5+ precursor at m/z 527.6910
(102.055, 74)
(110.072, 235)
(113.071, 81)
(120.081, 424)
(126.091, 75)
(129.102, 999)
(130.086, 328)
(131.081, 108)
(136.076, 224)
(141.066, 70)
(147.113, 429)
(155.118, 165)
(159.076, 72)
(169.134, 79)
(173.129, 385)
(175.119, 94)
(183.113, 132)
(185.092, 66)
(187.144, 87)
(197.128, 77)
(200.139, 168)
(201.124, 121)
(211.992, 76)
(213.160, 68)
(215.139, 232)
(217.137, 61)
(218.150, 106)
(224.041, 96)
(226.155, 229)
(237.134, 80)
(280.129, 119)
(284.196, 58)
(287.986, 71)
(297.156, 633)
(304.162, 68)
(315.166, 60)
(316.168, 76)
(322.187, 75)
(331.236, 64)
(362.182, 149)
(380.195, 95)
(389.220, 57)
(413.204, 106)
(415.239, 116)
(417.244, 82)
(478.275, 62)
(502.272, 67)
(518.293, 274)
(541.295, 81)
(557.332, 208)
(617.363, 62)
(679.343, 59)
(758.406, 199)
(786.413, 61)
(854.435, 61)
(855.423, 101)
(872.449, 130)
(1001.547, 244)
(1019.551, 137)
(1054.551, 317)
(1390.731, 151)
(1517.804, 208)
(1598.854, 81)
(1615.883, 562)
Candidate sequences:
1. ELHVKPSIDPKQEIEDRVNFLK | about even
Neutral mass: 2633.419 Da
What each peak is: 102.055 is a1, 110.072 is immonium H, 120.081 is immonium F, 129.102 is y1-H2O, 130.086 is y1-NH3, 147.113 is y1, 215.139 is a2, 362.182 is b3-H2O, 380.195 is b3, 413.204 is int. PSID, 1001.547 is b9-H2O, 1019.551 is b9, 1390.731 is y11, 1598.854 is y13-NH3, 1615.883 is y13

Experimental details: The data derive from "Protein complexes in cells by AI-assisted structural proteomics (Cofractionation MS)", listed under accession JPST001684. Sample source (organism): Bacillus subtilis subsp. subtilis str. 168. Digestion protease: trypsin. The data come from Q Exactive.